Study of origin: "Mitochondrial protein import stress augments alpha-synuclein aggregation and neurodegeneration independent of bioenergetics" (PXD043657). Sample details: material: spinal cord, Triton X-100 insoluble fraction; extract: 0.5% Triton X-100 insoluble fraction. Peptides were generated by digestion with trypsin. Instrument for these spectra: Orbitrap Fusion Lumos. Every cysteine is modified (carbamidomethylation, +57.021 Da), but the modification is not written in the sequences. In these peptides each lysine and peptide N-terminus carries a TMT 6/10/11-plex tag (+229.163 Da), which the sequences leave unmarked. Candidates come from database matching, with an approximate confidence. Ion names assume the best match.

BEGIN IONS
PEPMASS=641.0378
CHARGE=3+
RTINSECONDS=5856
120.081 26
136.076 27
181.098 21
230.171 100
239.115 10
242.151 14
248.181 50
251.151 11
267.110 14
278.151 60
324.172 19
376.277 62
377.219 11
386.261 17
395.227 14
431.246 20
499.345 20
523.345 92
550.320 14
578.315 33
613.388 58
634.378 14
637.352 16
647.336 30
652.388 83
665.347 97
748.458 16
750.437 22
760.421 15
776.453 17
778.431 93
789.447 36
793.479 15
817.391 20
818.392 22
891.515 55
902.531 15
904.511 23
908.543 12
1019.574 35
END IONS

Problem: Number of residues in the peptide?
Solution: The peptide is 12 residues long.

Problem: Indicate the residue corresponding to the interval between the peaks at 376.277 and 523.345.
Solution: Here the gap is 147.068, a match for phenylalanine (F) with its residue mass of 147.068.

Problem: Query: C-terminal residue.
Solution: Lysine (K).

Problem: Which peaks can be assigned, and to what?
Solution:
| m/z | ion |
|---|---|
| 120.081 | F immonium |
| 230.171 | tag ion |
| 239.115 | int. HE-CO |
| 242.151 | int. LQ |
| 251.151 | int. LH |
| 267.110 | int. HE |
| 376.277 | y1 |
| 395.227 | y4^2 |
| 431.246 | b2 |
| 523.345 | y2 |
| 550.320 | a3 |
| 578.315 | b3 |
| 634.378 | y3-H2O |
| 637.352 | a4 |
| 647.336 | b4-H2O |
| 652.388 | y3 |
| 665.347 | b4 |
| 750.437 | a5 |
| 760.421 | b5-H2O |
| 778.431 | b5 |
| 789.447 | y4 |
| 891.515 | b6 |
| 902.531 | y5 |
| 1019.574 | b7 |

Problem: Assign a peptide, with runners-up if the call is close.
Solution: SNFSILQLHEFK
Confidence: 99%

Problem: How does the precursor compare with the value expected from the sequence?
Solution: By calculation the m/z is 641.0364, which means an error of +2.1 ppm.

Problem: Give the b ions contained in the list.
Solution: b2, b3, b4, b5, b6 and b7.